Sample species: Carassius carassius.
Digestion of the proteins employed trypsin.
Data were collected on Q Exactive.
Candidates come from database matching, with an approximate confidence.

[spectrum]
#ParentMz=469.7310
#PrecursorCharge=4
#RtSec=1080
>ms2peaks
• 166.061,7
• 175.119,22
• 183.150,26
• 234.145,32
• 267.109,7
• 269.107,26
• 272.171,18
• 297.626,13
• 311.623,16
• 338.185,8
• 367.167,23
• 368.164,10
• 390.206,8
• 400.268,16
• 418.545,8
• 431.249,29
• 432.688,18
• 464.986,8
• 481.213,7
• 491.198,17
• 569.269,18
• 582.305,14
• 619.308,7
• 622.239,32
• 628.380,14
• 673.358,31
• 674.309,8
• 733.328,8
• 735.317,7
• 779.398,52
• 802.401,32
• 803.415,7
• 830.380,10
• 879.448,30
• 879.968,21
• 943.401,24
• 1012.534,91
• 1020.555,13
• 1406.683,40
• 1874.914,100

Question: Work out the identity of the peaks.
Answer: 234.15 [y2], 269.11 [b2], 311.62 [b5++], 338.19 [y9+++], 368.16 [b6++], 432.69 [b7++], 481.21 [b8++], 491.20 [internal HESH], 622.24 [b5], 673.36 [y6], 735.32 [b6], 802.40 [y7], 943.40 [b8-H2O], 1012.53 [y9]

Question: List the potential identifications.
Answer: MHESHLEPIEARPN[Deamidated]SK (prob. 95%)

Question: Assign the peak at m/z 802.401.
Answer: m/z 802.401 is assigned as y7, that is, the last 7 residues (EARPNSK), charge 1+.

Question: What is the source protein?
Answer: Amino acid transporter (slc1a2b, A0A6P6MFC6, Carassius auratus), residues 9 to 24.

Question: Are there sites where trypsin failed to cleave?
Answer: Missed sites: 0.

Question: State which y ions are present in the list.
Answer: y2, y6, y7 and y9.